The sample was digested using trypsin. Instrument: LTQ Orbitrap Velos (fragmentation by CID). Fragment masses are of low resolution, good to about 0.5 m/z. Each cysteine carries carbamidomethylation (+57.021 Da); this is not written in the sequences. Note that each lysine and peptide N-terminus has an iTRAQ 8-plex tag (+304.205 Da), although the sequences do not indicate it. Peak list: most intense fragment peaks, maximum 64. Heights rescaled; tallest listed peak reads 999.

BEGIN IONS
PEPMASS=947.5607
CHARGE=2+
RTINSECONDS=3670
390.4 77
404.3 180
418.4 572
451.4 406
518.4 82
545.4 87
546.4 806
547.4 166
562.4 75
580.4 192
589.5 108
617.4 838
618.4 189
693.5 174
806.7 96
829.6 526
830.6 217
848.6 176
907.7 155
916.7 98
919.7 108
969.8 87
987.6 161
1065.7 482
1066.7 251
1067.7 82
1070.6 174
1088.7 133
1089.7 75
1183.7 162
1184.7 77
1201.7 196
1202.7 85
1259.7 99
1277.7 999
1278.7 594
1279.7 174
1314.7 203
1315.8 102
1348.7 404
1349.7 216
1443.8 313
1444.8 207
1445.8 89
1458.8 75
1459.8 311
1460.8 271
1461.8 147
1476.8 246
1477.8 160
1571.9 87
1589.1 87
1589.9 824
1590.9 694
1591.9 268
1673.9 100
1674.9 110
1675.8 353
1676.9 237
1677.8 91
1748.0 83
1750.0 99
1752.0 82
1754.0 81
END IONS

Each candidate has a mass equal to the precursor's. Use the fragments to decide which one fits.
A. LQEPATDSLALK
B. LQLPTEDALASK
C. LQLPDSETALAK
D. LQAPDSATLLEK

Chosen: D (LQAPDSATLLEK). Matches among the b and y ions: 7 for A, 7 for B, 8 for C and 19 for D.

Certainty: confident, 99%
Fragment matches:
a1	390.4
b1	418.4
y1	451.4
a2	518.4
b2	546.4
b2 13C	547.4
y2-18	562.4
y2	580.4
a3	589.5
b3	617.4
b3 13C	618.4
y3	693.5
y4	806.7
b5	829.6
b5 13C	830.6
y5	907.7
b7	987.6
y7	1065.7
y7 13C	1066.7
b8-18	1070.6
b8	1088.7
b8 13C	1089.7
b9-18	1183.7
b9	1201.7
b9 13C	1202.7
y9-18	1259.7
y9	1277.7
y9 13C	1278.7
b10	1314.7
b10 13C	1315.8
y10	1348.7
y10 13C	1349.7
b11	1443.8
b11 13C	1444.8
y11-18	1458.8
y11-17	1459.8
y11-17 13C	1460.8
y11	1476.8
y11 13C	1477.8